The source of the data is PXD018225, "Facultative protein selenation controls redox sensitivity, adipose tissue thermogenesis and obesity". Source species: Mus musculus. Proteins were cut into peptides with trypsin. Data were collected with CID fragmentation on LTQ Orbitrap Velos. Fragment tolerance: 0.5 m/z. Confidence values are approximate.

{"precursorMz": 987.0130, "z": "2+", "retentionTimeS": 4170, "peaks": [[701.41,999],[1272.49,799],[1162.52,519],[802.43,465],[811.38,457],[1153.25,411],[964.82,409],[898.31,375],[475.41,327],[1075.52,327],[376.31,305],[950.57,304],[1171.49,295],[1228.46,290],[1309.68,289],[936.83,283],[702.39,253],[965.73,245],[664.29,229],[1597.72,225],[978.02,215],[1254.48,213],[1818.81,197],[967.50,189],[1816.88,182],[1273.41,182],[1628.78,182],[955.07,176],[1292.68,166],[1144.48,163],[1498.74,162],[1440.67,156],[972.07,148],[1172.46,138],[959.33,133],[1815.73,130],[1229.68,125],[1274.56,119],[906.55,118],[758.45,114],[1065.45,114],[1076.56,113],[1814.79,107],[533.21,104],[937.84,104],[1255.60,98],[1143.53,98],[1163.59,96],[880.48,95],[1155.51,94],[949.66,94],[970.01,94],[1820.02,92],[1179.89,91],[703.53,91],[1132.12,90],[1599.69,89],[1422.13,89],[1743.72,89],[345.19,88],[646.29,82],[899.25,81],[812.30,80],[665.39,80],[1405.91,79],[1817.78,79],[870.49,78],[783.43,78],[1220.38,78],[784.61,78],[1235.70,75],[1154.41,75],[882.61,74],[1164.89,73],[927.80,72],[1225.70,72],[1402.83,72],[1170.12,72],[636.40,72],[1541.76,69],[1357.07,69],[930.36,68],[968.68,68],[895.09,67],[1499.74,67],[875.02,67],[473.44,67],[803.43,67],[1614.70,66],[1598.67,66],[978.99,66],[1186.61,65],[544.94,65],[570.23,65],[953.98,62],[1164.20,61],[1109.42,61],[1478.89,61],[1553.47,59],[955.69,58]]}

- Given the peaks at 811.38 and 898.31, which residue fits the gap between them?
  The separation is 86.93, consistent with serine (S) at residue mass 87.03.

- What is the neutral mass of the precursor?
  1972.011 Da, i.e. (m/z − 1.00728) × 2.

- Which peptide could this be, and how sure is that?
  - [TMT6plex]-DSTMFSSWTPEVK[TMT6plex]: confident

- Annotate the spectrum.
  345.19 b1; 376.31 y1; 475.41 y2; 533.21 b3; 636.40 a4; 646.29 b4-H2O; 664.29 b4; 665.39 b4 M+1; 701.41 y4; 702.39 y4 M+1; 783.43 a5; 802.43 y5; 803.43 y5 M+1; 811.38 b5; 812.30 b5 M+1; 870.49 a6; 898.31 b6; 899.25 b6 M+1; 967.50 b7-H2O; 968.68 b7-H2O M+1; 978.02 precursor-H2O^2; 1075.52 y7; 1076.56 y7 M+1; 1143.53 a8; 1162.52 y8; 1163.59 y8 M+1; 1171.49 b8; 1172.46 b8 M+1; 1254.48 b9-H2O; 1255.60 b9-H2O M+1; 1272.49 b9; 1273.41 b9 M+1; 1292.68 y9-NH3; 1309.68 y9; 1440.67 y10; 1498.74 b11; 1499.74 b11 M+1; 1541.76 y11; 1597.72 b12; 1598.67 b12 M+1; 1628.78 y12

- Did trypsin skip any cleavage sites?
  No missed cleavages.